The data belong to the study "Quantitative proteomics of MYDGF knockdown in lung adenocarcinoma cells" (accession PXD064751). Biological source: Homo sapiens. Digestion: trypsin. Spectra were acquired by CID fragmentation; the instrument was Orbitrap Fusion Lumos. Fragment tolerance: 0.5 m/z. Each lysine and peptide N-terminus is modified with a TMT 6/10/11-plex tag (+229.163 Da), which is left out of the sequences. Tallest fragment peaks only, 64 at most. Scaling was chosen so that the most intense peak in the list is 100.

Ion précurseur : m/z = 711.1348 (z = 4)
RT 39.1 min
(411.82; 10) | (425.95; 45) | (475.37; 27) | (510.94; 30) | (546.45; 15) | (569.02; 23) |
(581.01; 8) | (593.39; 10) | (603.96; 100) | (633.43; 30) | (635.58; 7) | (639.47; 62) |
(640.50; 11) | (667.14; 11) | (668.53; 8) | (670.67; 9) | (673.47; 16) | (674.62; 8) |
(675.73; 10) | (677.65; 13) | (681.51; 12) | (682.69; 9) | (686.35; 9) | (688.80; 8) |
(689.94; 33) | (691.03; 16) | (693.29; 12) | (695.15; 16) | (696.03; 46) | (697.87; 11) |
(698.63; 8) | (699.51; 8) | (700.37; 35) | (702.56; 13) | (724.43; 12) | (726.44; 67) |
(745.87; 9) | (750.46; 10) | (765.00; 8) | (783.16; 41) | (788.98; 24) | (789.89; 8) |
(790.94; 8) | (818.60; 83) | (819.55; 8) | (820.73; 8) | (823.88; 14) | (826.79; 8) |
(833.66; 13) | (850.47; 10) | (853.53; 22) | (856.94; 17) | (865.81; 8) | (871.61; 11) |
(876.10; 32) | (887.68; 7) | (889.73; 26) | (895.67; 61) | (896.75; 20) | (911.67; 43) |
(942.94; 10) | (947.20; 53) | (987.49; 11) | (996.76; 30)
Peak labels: 593.39 y5, 569.02 y7++, 726.44 y10++, 783.16 y11++, 818.60 y12++, 876.10 y13++, 911.67 y14++, 947.20 y15++, 996.76 y16++, 850.47 b5, 425.95 b5++, 475.37 b6++, 510.94 b7++, 603.96 b9++, 639.47 b10++, 696.03 b11++, 724.43 b12++, 788.98 b13++, 853.53 b14++
Ranking:
#1 RM[Dioxidation]ATEVAADALGEEWKGYVVR: 85%
#2 something unlisted: 15%
Formula: C119[13C]8H203N31[15N]2O38S | Calculated monoisotopic mass: 2840.4897 Da | Backbone bonds with an ion: 11 of 20 | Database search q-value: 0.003 | Protein match: Small ribosomal subunit protein eS6 (RPS6, P62753) | Position in protein: 31-51 | Organism: Homo sapiens | Precursor neutral mass: 2840.510 Da